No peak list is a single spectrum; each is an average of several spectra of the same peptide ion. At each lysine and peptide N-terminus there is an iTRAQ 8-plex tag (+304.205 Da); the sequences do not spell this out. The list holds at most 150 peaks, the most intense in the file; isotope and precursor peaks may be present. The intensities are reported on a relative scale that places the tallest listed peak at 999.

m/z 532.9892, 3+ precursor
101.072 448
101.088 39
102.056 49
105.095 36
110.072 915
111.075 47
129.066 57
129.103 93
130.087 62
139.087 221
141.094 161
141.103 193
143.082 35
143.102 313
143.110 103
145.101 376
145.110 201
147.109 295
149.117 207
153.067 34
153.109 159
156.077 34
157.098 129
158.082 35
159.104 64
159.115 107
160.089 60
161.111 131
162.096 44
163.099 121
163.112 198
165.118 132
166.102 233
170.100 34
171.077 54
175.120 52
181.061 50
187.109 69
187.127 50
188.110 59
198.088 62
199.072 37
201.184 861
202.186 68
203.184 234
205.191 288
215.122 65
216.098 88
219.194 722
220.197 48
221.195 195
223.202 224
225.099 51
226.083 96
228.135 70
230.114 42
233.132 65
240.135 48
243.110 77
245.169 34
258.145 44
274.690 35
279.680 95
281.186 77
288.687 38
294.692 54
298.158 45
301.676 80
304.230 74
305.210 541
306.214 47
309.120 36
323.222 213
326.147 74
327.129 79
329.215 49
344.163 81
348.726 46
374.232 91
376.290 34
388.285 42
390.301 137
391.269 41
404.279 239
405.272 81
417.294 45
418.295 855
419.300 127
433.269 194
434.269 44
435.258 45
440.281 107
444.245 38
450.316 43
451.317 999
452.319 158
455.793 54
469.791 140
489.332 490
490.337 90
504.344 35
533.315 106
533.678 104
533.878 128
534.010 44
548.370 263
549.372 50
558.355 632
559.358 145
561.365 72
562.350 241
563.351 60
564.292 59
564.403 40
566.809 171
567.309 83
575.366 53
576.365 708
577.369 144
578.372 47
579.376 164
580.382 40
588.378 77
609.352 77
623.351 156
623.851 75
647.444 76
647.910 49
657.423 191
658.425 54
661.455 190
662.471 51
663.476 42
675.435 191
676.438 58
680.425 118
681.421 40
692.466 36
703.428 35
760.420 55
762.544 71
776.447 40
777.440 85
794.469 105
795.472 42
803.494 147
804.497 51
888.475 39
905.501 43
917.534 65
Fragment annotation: 451.32 (y1), 579.38 (y2), 680.43 (y3), 794.47 (y4), 418.30 (b1), 489.33 (b2), 576.37 (b3), 675.44 (b4), 803.49 (b5), 917.53 (b6), 561.37 (y2-H2O), 562.35 (y2-NH3), 776.45 (y4-H2O), 777.44 (y4-NH3), 905.50 (y5-NH3), 558.36 (b3-H2O), 657.42 (b4-H2O), 390.30 (a1), 548.37 (a3), 647.44 (a4), 240.14 (internal-ASV-H2O), 258.15 (internal-ASV), 101.07 (imm(Q)), 305.21 (cleaved tag), 306.21 (cleaved tag 13C), 419.30 (b1 13C), 452.32 (y1 13C), 490.34 (b2 13C), 549.37 (a3 13C), 559.36 (b3-H2O 13C), 563.35 (y2-NH3 13C), 577.37 (b3 13C), 578.37 (b3 13C2), 580.38 (y2 13C), 658.43 (b4-H2O 13C), 676.44 (b4 13C), 681.42 (y3 13C), 795.47 (y4 13C), 804.50 (b5 13C)
Possible peptides:
* IASVQNTQK | near certain
Theoretical neutral mass: 1595.9456 Da; Matched intensity: 38%; Backbone bonds with an ion: 8 of 8; Source protein: ATP synthase gamma chain (atpG, P0ABA6)

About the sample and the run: Organism of origin: Escherichia coli. Fragmentation | HCD.